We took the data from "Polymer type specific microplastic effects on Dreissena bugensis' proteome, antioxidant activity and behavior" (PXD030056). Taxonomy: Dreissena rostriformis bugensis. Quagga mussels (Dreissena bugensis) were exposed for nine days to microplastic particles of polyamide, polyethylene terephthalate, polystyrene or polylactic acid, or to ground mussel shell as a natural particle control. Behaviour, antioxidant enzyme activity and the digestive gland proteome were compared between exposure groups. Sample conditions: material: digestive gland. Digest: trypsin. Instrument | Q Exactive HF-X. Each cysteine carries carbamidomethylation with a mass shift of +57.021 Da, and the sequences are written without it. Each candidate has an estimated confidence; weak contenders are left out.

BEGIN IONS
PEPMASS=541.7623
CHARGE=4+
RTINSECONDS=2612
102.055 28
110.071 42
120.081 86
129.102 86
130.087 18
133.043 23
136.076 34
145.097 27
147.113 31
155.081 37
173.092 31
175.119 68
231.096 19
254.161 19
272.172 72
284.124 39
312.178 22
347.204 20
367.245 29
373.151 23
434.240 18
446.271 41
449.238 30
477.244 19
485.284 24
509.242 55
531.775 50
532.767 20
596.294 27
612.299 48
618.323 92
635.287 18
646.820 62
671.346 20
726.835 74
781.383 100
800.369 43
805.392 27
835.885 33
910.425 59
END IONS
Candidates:
1. KLDHAFCTETRPYNQGAR (prob. 0.90)
Chemical formula: C92H142N30O29S; Calculated mass: 2163.0280 Da; Precursor error: -3.6 ppm; Share of listed intensity explained: 38%; Bond coverage: 8 of 17; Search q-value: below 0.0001; Protein match: S-methyl-5-thioribose-1-phosphate isomerase (DPMN_083201, A0A9D3Y8A8); Location: 3-20; Order taken from the database: K1-H4, T10-R11, P12-A17
Peak assignments: 120.08 immonium F, 726.84 y12^2+, 175.12 y1, 646.82 y11^2+, 531.78 y9^2+, 800.37 y13^2+, 110.07 immonium H, 136.08 immonium Y, 835.89 y14^2+, 102.06 immonium E, 805.39 y7, 596.29 y10^2+, 133.04 immonium C(cam), 477.24 b4-NH3